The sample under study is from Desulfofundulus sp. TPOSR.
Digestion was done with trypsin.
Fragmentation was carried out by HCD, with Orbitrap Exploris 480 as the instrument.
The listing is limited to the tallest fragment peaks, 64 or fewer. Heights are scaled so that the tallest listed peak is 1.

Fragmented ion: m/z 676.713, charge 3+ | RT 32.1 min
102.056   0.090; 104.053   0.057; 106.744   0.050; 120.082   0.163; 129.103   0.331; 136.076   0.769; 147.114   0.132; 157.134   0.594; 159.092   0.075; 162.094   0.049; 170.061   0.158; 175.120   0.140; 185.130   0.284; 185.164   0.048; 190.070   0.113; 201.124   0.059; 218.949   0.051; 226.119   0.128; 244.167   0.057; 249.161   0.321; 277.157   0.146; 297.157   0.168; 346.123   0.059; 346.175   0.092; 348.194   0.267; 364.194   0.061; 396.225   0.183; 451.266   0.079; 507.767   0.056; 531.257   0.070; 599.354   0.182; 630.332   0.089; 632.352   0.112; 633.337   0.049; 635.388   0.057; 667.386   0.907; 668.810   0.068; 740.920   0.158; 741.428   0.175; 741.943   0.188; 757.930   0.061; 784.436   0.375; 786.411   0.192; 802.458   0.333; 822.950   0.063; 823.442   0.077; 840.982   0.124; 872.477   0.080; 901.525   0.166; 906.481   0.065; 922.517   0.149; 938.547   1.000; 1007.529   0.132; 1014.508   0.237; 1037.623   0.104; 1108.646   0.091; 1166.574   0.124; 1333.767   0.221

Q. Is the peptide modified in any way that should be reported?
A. The answer is no.

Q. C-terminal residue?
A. Arginine, R.

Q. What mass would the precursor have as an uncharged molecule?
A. First m/z − 1.00728, then × 3: 2027.117 Da.

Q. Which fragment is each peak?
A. y1+ +R 175.120, y5+ 599.354, y8+ +PNK 938.547, y9+ +V 1037.623, y10+ +A 1108.646, y12+ +PQ 1333.767, y12++ 667.386, y13++ +F 740.920, y14++ +S 784.436, y15++ +I 840.982, y16++ +Y 922.517, b2+ +AI 185.130, b3+ +Y 348.194, a2+ 157.134, internal-IS 201.124, internal-PQ 226.119, internal-IY-CO 249.161, internal-IY 277.157, internal-PQA 297.157, internal-PQAV 396.225, imm(F) 120.082, imm(Y) 136.076, y13++ M+1 741.428

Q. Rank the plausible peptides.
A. AIYISFPQAVPNKPVIDR 0.90

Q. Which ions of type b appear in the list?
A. b2 and b3.

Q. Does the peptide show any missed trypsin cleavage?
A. Count: 0.

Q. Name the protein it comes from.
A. Heterodisulfide reductase subunit A (SAMN02745219_00919, A0A1M6DHM5, Desulfofundulus thermosubterraneus), residues 71 to 88.